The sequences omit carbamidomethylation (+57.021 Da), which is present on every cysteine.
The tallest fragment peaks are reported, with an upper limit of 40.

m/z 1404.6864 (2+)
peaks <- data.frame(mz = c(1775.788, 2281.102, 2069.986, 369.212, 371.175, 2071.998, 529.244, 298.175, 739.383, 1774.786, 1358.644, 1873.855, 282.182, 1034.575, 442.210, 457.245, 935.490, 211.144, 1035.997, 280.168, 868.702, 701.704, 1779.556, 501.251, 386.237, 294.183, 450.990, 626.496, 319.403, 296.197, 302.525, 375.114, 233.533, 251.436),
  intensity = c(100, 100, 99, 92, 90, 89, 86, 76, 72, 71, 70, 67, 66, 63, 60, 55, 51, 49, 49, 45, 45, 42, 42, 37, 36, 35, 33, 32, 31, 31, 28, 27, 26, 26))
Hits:
  SPLACPLPVVGQACPEENVFWYFK: 90%
Modifications: only the fixed ones
Bonds covered: 9 of 23
Residues the ladder does not order: S1-L3, P6-L7, P8-V9, G11-C14, P15-W21, F23-K24
Fragment matches: 1775.788: y14 13C | 2069.986: y17 | 369.212: b4 | 371.175: CPL internal | 529.244: b5 | 298.175: b3 | 739.383: b7 | 1774.786: y14 | 1358.644: y10 | 1873.855: y15 | 282.182: PLA internal | 1034.575: b10 | 442.210: PLAC internal | 457.245: y3 | 935.490: b9 | 211.144: PL internal | 280.168: b3-18 | 501.251: a5 | 294.183: y2 | 296.197: PVV internal

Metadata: The protein sample was treated with trypsin for digestion. The data were collected using HCD fragmentation.